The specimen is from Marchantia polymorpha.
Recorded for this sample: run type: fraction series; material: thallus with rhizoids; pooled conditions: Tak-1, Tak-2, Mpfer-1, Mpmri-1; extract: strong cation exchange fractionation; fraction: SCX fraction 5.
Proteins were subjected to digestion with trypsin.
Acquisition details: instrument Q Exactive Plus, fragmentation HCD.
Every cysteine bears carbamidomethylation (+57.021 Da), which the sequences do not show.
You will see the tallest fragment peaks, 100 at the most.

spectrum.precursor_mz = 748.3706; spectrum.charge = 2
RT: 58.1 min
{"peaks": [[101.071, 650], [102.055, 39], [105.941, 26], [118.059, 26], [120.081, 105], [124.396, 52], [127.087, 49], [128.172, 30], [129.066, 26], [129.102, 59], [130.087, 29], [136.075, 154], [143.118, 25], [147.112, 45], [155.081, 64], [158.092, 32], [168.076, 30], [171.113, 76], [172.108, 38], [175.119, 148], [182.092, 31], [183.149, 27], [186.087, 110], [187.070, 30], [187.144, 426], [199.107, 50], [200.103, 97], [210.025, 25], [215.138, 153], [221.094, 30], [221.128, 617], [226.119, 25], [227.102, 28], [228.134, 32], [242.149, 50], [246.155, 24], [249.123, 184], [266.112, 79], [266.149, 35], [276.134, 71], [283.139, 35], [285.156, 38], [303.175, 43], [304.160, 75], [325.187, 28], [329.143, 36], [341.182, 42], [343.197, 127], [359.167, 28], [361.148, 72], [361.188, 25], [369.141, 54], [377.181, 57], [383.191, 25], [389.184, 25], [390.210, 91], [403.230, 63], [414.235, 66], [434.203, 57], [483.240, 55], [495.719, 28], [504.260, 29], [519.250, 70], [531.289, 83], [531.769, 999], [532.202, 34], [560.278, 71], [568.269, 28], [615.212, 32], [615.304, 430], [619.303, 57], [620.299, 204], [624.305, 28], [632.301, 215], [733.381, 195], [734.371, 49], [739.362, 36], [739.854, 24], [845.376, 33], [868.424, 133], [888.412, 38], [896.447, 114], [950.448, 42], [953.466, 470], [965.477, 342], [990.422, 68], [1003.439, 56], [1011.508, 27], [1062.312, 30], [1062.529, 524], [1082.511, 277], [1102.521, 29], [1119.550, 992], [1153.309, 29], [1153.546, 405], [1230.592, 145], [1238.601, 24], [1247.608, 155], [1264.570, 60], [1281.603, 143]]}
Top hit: TLQAEGYLTESQR 99%
Formula: C63H102N18O24 | Monoisotopic mass: 1494.7314 Da | Precursor mass error: -3.2 ppm | Share of listed intensity explained: 36% | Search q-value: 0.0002
Interpreted peaks: 101.071: imm. Q, 953.466: y8, 187.144: a2, 1153.546: y10, 1082.511: y9, 632.301: y11-H2O++, 620.299: y5, 733.381: y6, 136.075: imm. Y, 215.138: b2, 175.119: y1, 1281.603: y11, 343.197: b3, 896.447: y7, 390.210: y3, 519.250: y4, 414.235: b4, 1264.570: y11-NH3, 303.175: y2, 102.055: imm. E, 739.362: precursor-H2O++, 329.143: internal QAE, 158.092: y1-NH3, 325.187: b3-H2O, 568.269: y10-H2O++, 739.854: precursor-NH3++